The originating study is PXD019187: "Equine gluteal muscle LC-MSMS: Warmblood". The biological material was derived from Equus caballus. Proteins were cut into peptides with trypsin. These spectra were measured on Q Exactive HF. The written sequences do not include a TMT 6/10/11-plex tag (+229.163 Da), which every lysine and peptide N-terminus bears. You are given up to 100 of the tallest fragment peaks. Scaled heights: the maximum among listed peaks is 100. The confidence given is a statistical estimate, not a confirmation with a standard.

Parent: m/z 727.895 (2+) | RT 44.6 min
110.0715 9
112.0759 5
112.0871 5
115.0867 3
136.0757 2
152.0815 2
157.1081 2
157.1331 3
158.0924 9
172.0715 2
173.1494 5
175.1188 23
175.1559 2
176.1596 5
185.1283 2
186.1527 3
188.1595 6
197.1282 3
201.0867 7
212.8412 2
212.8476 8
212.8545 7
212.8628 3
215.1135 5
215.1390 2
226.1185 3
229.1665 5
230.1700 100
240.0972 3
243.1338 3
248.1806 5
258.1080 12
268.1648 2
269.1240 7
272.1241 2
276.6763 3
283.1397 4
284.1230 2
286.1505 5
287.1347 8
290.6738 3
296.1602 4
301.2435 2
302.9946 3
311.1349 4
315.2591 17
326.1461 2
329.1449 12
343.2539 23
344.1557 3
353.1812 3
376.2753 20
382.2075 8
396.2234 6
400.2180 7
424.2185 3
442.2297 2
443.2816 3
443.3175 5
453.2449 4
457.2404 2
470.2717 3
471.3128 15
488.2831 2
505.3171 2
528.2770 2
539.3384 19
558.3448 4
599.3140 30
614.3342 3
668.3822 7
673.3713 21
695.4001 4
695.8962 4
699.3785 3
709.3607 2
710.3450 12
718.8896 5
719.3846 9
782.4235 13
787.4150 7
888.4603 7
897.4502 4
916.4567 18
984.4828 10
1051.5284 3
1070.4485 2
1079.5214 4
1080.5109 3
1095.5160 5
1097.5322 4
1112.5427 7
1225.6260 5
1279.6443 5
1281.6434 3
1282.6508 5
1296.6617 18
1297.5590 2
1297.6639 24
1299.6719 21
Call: LQSDNEYK
Conf.: secure, 99%
Formula: C58[13C]8H105N13[15N]2O21; Bond coverage: 7 of 7; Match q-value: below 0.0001; Residues the ladder does not order: none
Identified fragments:
mz,ion
376.2753,y1
539.3384,y2
668.3822,y3
782.4235,y4
897.4502,y5
984.4828,y6
1112.5427,y7
343.2539,b1
471.3128,b2
558.3448,b3
673.3713,b4
787.4150,b5
916.4567,b6
1079.5214,b7
1095.5160,y7-NH3
315.2591,a1
443.3175,a2
888.4603,a6
1051.5284,a7
718.8896,p-H2O++
719.3846,p-NH3++
136.0757,immonium Y
230.1700,tag ion